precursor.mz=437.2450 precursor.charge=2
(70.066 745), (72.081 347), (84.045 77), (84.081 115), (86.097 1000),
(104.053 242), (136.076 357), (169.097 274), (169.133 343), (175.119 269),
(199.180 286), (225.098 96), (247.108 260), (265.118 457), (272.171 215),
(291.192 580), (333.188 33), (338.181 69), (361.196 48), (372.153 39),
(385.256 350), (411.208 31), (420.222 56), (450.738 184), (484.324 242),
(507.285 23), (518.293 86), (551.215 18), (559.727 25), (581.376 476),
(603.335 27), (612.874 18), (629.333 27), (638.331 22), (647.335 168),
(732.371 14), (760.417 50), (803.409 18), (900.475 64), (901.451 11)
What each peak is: 70.066 imm. P, 72.081 imm. V, 84.045 imm. E-H2O, 86.097 imm. L/I, 136.076 imm. Y, 175.119 y1, 265.118 a2, 272.171 y2, 291.192 y5++, 372.153 b3-H2O, 385.256 y3, 484.324 y4, 581.376 y5
Match: EYPVLPR, probability 99%
Formula: C41H64N10O11
Calculated mass: 872.4756 Da
Error: -0.2 ppm
Backbone bonds with an ion: 5 of 6
Protein match: BCLAF1 and THRAP3 family member 3 (Bclaf3, A2AG58)
Location: 718-724
Organism: Mus musculus
Stretches of unproven order: E1-Y2

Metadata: Source organism: Mus musculus. Proteolysis: trypsin. The measurements used Q Exactive HF-X as the mass spectrometer and HCD for fragmentation.